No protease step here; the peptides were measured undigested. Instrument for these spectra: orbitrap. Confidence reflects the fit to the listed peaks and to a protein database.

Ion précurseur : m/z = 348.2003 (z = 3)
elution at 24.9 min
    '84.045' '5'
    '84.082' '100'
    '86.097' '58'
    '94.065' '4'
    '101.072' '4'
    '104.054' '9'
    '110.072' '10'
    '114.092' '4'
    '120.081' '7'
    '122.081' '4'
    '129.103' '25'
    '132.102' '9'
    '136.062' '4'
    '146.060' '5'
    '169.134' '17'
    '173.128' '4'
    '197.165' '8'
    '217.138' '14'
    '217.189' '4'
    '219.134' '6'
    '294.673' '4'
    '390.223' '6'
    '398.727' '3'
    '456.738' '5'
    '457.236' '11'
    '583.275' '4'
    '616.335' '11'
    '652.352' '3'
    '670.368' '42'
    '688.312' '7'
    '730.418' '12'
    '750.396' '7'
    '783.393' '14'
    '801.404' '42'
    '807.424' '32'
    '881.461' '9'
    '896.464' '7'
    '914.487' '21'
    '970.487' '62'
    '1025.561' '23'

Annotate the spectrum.
| m/z | ion |
|---|---|
| 132.102 | y1 |
| 219.134 | y2 |
| 670.368 | y6 |
| 801.404 | y7 |
| 914.487 | y8 |
| 114.092 | y1-H2O |
| 652.352 | y6-H2O |
| 783.393 | y7-H2O |
| 807.424 | b7-NH3 |
| 84.082 | imm K-NH3 |
| 86.097 | imm L/I |
| 104.054 | imm M |
| 110.072 | imm H |

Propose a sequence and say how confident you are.
KLMGTRHSL
Estimated probability: 0.99

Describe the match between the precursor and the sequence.
The deviation from the calculated m/z of 348.1991 is +3.6 ppm.

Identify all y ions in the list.
y1, y2, y6, y7 and y8.

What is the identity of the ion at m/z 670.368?
The annotation at m/z 670.368 is y6, which stands for the last 6 residues (GTRHSL), charge 1+.

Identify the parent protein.
Rootletin (CROCC, Q5TZA2), residues 1077 to 1085.